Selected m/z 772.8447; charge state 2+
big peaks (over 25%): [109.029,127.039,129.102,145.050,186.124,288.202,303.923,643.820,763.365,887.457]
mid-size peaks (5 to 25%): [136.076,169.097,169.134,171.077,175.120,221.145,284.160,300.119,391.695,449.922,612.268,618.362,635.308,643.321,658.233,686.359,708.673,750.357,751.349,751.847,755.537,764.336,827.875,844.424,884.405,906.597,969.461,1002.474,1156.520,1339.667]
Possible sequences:
* SPDNEDPGDSKDIR 0.90
Modified residues: none; Error: -0.1 ppm; Share of listed intensity explained: 19%; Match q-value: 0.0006; Order not shown by the fragments: S1-D3, N4-E5, P7-D9, S10-D12
Marked peaks: 175.120 -> y1, 288.202 -> y2, 300.119 -> b3, 618.362 -> y5, 658.233 -> b6, 764.336 -> precursor-NH3(2+), 887.457 -> y8, 1002.474 -> y9

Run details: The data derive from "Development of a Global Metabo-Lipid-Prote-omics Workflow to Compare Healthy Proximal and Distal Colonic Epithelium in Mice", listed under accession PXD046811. Taxonomy: Mus musculus. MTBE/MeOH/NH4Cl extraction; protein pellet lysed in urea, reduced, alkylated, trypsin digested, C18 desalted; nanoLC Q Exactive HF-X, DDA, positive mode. Experimental condition: genotype: wild type; health: healthy. The enzyme used for digestion was trypsin. For these measurements the instrument was Q Exactive HF-X and fragmentation was done by HCD.